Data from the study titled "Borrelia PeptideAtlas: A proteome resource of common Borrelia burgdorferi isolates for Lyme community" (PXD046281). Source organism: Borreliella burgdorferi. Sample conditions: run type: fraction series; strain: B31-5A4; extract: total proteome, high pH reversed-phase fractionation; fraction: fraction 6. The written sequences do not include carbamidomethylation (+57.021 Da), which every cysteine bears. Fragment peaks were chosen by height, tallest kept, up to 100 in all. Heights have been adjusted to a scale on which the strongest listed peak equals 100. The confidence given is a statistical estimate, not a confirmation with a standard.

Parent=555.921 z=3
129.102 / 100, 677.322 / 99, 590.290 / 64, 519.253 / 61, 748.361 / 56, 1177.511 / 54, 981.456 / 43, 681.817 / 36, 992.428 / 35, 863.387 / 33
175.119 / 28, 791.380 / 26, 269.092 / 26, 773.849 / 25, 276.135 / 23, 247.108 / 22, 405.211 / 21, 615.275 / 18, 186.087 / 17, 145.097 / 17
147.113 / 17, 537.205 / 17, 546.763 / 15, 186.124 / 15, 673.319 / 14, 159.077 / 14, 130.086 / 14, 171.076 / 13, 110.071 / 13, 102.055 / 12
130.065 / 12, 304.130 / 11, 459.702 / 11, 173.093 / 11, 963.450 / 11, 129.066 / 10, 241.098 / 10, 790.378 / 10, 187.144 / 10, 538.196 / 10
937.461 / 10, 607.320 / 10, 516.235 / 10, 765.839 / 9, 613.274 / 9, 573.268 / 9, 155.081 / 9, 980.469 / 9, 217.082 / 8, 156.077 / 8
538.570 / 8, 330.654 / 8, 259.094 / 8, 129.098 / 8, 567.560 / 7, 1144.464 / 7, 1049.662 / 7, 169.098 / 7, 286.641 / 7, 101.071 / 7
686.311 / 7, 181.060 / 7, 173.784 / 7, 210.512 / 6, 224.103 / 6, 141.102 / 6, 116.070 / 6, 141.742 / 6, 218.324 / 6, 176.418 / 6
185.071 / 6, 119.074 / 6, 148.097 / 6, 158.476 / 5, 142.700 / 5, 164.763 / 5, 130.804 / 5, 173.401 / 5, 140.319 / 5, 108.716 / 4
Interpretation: TW(+15.99)GKGQEDASANTER - 99%
Modifications: oxidation on W2
Calculated monoisotopic mass: 1664.7390 Da
Backbone bonds with an ion: 10 of 14
Order taken from the database: T1-W2, G3-K4, G5-Q6, T13-E14
What each peak is: y6 at 677.322; y5 at 590.290; y4 at 519.253; y7 at 748.361; y11 at 1177.511; y9 at 992.428; y8 at 863.387; y1 at 175.119; y14-H2O^2 at 773.849; a2 at 276.135; y3 at 405.211; int(GQ) at 186.087; int(GK) at 186.124; int(AS) at 159.077; imm. E at 102.055; b2 at 304.130; b8^2 at 459.702; y5-NH3 at 573.268; y6-NH3^2 at 330.654; y5-H2O^2 at 286.641; imm. Q at 101.071